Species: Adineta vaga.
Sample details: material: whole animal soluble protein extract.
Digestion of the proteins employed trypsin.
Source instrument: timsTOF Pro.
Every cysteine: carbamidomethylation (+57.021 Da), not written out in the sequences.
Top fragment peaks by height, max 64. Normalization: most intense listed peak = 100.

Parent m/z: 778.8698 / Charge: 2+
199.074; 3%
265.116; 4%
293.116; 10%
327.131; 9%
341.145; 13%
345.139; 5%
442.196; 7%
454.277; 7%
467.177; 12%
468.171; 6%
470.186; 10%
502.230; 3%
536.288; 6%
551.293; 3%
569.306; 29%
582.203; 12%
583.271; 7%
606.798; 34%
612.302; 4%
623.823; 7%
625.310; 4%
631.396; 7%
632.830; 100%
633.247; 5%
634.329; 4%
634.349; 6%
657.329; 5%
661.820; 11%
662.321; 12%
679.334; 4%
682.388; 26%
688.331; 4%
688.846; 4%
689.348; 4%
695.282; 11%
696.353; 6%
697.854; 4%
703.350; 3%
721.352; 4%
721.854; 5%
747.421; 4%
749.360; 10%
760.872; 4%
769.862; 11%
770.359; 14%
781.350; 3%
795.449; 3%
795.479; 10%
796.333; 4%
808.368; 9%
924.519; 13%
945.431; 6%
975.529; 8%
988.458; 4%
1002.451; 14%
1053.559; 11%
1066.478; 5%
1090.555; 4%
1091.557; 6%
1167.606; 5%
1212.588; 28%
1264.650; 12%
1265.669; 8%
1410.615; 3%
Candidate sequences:
* DTQPIGHLIDCCK: 99%
Theoretical neutral mass: 1555.7123 Da; Intensity explained: 41%; Bonds covered: 10 of 12; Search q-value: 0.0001; Measured neutral mass: 1555.725 Da
Matched peaks: b2-H2O 199.074; b3-H2O 327.131; b3 345.139; b4 442.196; y3 467.177; LIDC internal 502.230; y4 582.203; y10++ 606.798; b6 612.302; PIGHLI internal 631.396; y11-H2O++ 661.820; y11-NH3++ 662.321; y5 695.282; y12++ 721.352; y12++ isotope 721.854; b7 749.360; p-H2O++ 769.862; p-NH3++ 770.359; y6 808.368; y7 945.431; b9 975.529; y8 1002.451; b10 1090.555; b10 isotope 1091.557; y10 1212.588; b12 1410.615